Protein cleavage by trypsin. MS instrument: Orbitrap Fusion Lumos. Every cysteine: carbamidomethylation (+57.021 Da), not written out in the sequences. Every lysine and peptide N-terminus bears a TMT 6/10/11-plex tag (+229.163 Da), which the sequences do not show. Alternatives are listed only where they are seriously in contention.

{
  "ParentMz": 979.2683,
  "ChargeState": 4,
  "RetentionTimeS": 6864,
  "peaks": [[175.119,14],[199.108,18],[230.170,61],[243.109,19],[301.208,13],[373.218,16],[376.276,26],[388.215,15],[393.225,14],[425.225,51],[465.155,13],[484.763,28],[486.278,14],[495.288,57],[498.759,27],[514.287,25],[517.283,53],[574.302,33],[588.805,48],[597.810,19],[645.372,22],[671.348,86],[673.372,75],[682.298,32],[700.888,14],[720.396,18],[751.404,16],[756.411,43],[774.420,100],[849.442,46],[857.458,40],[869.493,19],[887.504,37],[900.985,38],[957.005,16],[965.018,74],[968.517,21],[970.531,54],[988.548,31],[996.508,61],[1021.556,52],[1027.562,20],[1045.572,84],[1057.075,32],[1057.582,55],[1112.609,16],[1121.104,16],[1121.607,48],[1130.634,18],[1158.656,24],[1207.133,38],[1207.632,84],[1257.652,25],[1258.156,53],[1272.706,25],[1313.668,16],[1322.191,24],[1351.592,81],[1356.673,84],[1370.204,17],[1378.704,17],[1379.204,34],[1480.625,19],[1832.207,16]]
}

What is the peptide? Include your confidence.
* ATDGVTLTGINQTGDQALQSKPSSDLSVPSNPTR (prob. 0.99)

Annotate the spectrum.
175.119	y1
373.218	y3
671.348	y6
970.531	y9
1356.673	y13
900.985	y15++
965.018	y16++
1021.556	y17++
1057.075	y18++
1121.104	y19++
1207.133	y21++
1257.652	y22++
1378.704	y24++
301.208	b1
517.283	b3
574.302	b4
673.372	b5
774.420	b6
887.504	b7
988.548	b8
1045.572	b9
1158.656	b10
1272.706	b11
756.411	b6-H2O
869.493	b7-H2O
1027.562	b9-H2O
645.372	a5
199.108	int PT
243.109	int NQ
230.170	intact tag
1057.582	y18++ isotope
1207.632	y21++ isotope
1258.156	y22++ isotope
1379.204	y24++ isotope
Probable co-eluting peptide: HQPQEFPTYVEPTNDEICEAFR, charge 3, m/z 979.46; its peaks: y3 393.225, b2 495.288, y5 682.298, b4 720.396, b5 849.442, b6 996.508, y11 1351.592